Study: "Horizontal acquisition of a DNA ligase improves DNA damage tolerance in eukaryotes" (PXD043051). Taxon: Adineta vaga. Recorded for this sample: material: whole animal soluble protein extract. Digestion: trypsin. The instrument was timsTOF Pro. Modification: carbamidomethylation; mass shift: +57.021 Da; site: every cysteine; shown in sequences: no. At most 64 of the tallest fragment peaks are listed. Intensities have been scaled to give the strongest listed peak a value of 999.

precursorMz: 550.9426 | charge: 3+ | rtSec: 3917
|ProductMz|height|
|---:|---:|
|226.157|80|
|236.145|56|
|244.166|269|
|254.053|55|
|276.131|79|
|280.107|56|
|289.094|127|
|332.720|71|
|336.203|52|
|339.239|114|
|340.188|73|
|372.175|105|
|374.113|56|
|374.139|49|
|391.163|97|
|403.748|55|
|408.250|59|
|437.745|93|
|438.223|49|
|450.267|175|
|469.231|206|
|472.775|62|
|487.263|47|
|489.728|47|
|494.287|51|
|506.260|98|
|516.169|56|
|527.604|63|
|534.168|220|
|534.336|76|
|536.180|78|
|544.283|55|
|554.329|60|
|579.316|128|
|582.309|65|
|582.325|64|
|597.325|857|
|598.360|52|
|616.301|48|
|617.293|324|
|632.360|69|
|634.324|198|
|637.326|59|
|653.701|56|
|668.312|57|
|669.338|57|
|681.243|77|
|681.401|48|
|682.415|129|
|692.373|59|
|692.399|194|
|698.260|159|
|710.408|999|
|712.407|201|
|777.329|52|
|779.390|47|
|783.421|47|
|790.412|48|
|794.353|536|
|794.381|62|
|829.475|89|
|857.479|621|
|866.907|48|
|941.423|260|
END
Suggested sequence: KPLEELFCQFDPK
Probability correct: 0.50
Alternative assignments: KPLEEIFCQFDPK (confidence 0.50)
Precursor neutral mass: 1649.806 Da
Assigned peaks, taking the likeliest candidate:
| m/z | ion |
|---|---|
| 710.41 | b6 |
| 597.33 | b5 |
| 857.48 | b7 |
| 794.35 | y6 |
| 617.29 | y5-NH3 |
| 244.17 | y2 |
| 941.42 | y7 |
| 469.23 | int(PLEE) |
| 634.32 | y5 |
| 692.40 | b6-H2O |
| 450.27 | b4-H2O |
| 682.42 | a6 |
| 579.32 | b5-H2O |
| 339.24 | b3 |
| 372.18 | int(LEE) |
| 506.26 | y4 |
| 391.16 | int(QFD) |
| 226.16 | b2 |
| 340.19 | int(PLE) |
| 777.33 | y6-NH3 |
| 616.30 | y5-H2O |